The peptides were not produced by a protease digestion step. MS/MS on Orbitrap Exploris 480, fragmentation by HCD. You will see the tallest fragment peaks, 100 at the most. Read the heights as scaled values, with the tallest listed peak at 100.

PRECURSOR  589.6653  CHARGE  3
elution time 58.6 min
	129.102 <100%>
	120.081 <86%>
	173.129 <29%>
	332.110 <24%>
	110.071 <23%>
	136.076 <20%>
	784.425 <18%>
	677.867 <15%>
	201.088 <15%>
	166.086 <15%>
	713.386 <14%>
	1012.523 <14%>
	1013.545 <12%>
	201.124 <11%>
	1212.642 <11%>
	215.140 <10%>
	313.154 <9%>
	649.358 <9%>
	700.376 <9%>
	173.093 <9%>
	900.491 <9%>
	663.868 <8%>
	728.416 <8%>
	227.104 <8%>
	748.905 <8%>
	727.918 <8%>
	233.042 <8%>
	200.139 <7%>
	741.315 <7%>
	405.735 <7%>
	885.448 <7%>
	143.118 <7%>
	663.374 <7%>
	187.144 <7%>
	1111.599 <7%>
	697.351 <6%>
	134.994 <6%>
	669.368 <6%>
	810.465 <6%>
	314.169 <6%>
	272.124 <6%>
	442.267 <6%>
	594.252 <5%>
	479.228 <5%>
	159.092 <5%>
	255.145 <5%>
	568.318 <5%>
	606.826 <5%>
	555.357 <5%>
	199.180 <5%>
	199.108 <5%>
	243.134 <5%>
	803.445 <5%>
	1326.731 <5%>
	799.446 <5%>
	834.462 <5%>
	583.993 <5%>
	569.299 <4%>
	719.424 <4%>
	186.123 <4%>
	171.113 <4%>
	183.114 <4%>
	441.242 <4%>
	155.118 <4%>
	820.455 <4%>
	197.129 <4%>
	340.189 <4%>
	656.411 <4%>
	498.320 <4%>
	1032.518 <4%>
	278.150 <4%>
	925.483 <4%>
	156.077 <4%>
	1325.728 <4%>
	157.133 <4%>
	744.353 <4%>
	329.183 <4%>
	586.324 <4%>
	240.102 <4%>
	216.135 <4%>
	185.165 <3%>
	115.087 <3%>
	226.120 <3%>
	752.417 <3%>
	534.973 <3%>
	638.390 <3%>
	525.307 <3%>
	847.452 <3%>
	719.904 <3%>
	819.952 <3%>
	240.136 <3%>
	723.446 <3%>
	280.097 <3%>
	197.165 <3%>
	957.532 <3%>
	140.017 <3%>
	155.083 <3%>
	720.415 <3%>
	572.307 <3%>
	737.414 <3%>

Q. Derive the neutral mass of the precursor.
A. Result 1765.974 Da; calc: (m/z − 1.00728) × 3.

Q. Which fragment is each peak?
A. 166.086 y1 +F, 313.154 y2 +F, 441.242 y3 +K, 810.465 y7, 405.735 y7(2+), 925.483 y8 +D, 1012.523 y9 +S, 1111.599 y10 +V, 1212.642 y11 +T, 606.826 y11(2+), 1325.728 y12 +I, 663.374 y12(2+), 719.904 y13(2+) +I, 784.425 y14(2+) +E, 819.952 y15(2+) +A, 200.139 b2 +KA, 329.183 b3 +E, 442.267 b4 +I, 555.357 b5 +I, 656.411 b6 +T, 957.532 b9 +VSD, 1326.731 b13, 663.868 b13(2+), 727.918 b14(2+) +K, 183.114 b2-NH3, 638.390 b6-H2O, 583.993 precursor-NH3(3+), 314.169 internal AEI, 120.081 Imm-F, 728.416 b14(2+)+i, 820.455 y15(2+)+i

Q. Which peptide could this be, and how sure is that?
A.
1. KAEIITVSDGRGVKFF: secure, 99%